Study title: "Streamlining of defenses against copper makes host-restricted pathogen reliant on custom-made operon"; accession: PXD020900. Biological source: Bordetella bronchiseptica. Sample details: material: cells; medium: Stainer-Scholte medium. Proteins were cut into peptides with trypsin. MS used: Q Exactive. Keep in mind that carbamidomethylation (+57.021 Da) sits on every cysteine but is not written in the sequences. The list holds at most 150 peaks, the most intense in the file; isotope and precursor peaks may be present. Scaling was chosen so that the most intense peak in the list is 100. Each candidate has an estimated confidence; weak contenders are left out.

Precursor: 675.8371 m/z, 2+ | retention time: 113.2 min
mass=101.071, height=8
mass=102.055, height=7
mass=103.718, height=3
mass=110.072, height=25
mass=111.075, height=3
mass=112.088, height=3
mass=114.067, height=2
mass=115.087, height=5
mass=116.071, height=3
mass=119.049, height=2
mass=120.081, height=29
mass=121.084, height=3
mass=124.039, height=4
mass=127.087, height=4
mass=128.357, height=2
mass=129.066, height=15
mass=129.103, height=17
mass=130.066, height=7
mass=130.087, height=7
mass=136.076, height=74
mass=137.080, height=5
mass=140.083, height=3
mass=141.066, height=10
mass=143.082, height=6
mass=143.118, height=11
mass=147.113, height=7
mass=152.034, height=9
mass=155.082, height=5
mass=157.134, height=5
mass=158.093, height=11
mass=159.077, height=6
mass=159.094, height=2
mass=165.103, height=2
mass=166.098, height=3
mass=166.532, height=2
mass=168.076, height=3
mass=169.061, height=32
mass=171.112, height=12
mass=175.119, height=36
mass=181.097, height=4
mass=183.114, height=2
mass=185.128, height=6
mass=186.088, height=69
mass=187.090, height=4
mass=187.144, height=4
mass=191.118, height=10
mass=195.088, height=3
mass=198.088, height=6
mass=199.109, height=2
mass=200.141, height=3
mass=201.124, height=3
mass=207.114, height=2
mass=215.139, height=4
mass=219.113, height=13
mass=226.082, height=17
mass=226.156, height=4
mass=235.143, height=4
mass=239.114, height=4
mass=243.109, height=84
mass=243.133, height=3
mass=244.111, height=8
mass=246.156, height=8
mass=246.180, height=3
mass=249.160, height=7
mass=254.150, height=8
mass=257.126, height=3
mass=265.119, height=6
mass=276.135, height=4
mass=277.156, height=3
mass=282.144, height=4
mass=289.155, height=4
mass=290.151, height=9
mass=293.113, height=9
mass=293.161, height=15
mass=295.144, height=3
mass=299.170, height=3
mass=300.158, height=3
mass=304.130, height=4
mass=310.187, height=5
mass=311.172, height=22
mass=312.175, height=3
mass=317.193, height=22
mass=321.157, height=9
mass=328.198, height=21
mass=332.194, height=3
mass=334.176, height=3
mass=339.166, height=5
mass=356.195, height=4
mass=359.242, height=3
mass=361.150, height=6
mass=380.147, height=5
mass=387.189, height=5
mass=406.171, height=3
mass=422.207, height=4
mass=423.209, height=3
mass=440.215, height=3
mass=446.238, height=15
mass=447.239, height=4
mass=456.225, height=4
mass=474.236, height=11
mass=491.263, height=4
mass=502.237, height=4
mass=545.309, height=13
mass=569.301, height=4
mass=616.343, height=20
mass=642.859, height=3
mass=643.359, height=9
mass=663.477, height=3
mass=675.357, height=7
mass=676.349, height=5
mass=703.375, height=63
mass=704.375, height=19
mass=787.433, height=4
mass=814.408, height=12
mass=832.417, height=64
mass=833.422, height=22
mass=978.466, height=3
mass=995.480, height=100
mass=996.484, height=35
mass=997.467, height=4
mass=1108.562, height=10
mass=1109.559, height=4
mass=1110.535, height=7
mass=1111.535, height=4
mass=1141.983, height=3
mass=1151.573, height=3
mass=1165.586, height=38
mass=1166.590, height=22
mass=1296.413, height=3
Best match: GQGLYESAVEAAR
Conf.: 99%
Mods: none
Elemental formula: C57H91N17O21
Theoretical neutral mass: 1349.6575 Da
Precursor error: +1.6 ppm
Backbone bonds with an ion: 11 of 12
Protein: Efflux pump membrane transporter (L490_3194, A0ABR4R9F6)
Organism: Bordetella bronchiseptica
Matched peaks:
imm(Q)	101.071
imm(E)	102.055
imm(R-NH3)	112.088
internal AA-CO	115.087
imm(Y)	136.076
imm(Y)+i	137.080
internal SA-H2O	141.066
internal AA	143.082
internal GL-CO	143.118
a2	158.093
internal SA	159.077
b2-H2O	168.076
b2-NH3	169.061
internal GL	171.112
y1	175.119
b2	186.088
b2+i	187.090
b3-NH3	226.082
b3	243.109
b3+i	244.111
y2	246.156
internal LY-CO	249.160
internal YE-CO	265.119
internal LY	277.156
internal YE	293.113
internal QGL	299.170
y6-NH3²⁺	300.158
y3	317.193
a4	328.198
internal GLY	334.176
b4-NH3	339.166
b4	356.195
internal YES	380.147
internal ESAV	387.189
y4	446.238
y4+i	447.239
y5	545.309
y6	616.343
y7	703.375
y7+i	704.375
y8-H2O	814.408
y8	832.417
y8+i	833.422
y9	995.480
y9+i	996.484
y10	1108.562
y10+i	1109.559
y11	1165.586
y11+i	1166.590